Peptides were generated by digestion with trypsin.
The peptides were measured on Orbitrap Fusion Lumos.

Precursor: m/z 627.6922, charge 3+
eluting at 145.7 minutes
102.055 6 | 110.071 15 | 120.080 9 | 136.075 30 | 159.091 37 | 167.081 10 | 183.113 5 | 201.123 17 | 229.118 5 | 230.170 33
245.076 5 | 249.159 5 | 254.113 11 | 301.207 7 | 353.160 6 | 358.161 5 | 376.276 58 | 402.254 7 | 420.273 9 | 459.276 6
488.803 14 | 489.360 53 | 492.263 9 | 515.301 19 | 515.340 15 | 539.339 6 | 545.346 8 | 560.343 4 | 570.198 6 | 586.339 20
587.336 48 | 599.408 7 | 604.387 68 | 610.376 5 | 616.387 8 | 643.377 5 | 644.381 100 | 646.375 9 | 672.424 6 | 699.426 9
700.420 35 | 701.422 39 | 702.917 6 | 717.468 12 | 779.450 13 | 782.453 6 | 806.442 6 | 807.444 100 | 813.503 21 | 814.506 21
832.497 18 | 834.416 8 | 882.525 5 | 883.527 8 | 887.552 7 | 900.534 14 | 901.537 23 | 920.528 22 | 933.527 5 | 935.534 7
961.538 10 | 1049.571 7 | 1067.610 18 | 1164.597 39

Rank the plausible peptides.
1. (tmt)-ATLEYLEDIDLK(tmt) - almost certain

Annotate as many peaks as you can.
* 102.055 = imm(E)
* 136.075 = imm(Y)
* 201.123 = int. DI-CO
* 229.118 = int. DI
* 230.170 = intact tag
* 245.076 = int. ED
* 301.207 = b1
* 358.161 = int. LED
* 376.276 = y1
* 402.254 = b2
* 489.360 = y2
* 515.340 = b3
* 604.387 = y3
* 616.387 = a4
* 644.381 = b4
* 717.468 = y4
* 779.450 = a5
* 807.444 = b5
* 832.497 = y5
* 920.528 = b6
* 961.538 = y6
* 1049.571 = b7
* 1164.597 = b8

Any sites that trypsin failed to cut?
No missed cleavages.

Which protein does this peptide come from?
Peroxiredoxin-like 2A (PRXL2A, A0ABI7Z931), residues 98 to 109.